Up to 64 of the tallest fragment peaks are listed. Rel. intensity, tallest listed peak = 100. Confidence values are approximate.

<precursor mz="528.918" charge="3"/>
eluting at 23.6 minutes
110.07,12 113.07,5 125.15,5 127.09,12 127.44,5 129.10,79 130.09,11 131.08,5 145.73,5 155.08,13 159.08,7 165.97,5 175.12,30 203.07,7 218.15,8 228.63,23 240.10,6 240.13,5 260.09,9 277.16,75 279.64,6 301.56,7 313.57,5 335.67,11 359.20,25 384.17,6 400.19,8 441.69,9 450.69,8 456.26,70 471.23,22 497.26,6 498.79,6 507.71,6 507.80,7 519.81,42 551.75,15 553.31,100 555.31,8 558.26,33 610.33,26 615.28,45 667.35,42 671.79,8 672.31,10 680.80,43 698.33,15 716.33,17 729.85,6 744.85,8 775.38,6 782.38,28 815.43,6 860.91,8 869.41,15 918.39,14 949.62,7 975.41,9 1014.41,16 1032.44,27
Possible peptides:
1) RGGEASGTSDGGPPPSR (prob. 0.99)
Molecular formula: C62H101N23O26
Monoisotopic mass: 1583.7288 Da
Share of listed intensity explained: 66%
Backbone bonds with an ion: 12 of 16
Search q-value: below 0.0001
Source protein: Segment polarity protein dishevelled homolog DVL-2 (DVL2, O14641)
Position in protein: 633-649
Taxon: Homo sapiens
Observed mass: 1583.732 Da
Matched peaks:
553.31 y5
277.16 y5^2+
456.26 y4
615.28 b7
667.35 y7
558.26 b6
175.12 y1
782.38 y8
1032.44 b12
610.33 y6
359.20 y3
228.63 y4^2+
471.23 b5
716.33 b8
1014.41 b12-H2O
869.41 y9
698.33 b8-H2O
918.39 b10
155.08 internal GP
127.09 internal GP-CO
975.41 b11
260.09 internal SDG
400.19 b4
450.69 b10-H2O^2+
159.08 internal AS
203.07 internal SD
507.71 b12-H2O^2+
279.64 b6^2+
131.08 internal AS-CO

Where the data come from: The study's record names Homo sapiens and Mus musculus. Cleaved with trypsin. The experiment used Q Exactive as its mass spectrometer.